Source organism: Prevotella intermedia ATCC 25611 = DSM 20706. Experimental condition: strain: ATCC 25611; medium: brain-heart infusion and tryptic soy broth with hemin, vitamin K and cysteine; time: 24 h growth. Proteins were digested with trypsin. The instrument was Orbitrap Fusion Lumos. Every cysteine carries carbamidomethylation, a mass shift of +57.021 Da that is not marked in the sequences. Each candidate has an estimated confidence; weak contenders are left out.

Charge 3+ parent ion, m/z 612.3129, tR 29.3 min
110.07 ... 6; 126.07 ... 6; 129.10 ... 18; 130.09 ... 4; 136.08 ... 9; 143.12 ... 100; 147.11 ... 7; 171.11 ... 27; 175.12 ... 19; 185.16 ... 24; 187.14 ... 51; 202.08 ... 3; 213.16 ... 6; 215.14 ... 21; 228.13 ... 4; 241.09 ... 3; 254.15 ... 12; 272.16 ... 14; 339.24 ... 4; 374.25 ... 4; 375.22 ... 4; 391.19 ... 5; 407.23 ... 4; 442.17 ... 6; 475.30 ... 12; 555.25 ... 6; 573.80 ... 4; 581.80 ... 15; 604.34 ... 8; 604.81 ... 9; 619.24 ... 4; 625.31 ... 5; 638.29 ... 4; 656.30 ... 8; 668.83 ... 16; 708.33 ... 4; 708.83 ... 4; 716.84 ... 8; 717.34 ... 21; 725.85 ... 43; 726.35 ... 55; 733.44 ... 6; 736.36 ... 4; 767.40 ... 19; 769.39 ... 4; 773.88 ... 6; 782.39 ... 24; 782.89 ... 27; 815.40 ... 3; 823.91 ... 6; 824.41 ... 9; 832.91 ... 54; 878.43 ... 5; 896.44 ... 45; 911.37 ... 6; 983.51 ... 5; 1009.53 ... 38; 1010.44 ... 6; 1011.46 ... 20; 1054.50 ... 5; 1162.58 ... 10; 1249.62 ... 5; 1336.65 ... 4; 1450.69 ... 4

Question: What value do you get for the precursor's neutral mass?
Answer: In daltons, 1833.917, from (m/z − 1.00728) × 3.

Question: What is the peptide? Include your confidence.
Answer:
* GITINSSH[+15.9949]IEYETAKR [highly likely]

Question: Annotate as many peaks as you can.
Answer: 110.07 H immonium | 136.08 Y immonium | 143.12 a2 | 171.11 b2 | 175.12 y1 | 187.14 int IT-28 | 202.08 int NS | 215.14 int IT | 228.13 int IN | 241.09 int SH[+15.9949] | 254.15 b3-18 | 272.16 b3 | 374.25 y3 | 442.17 int NSSH[+15.9949] | 475.30 y4 | 581.80 y9^2 | 604.34 y5 | 625.31 y10^2 | 668.83 y11^2 | 716.84 y12-18^2 | 717.34 y12-17^2 | 725.85 y12^2 | 726.35 y12^2 isotope | 767.40 y6 | 773.88 y13-17^2 | 782.39 y13^2 | 782.89 y13^2 isotope | 823.91 y14-18^2 | 824.41 y14-17^2 | 832.91 y14^2 | 878.43 y7-18 | 896.44 y7 | 1009.53 y8 | 1162.58 y9 | 1249.62 y10 | 1336.65 y11 | 1450.69 y12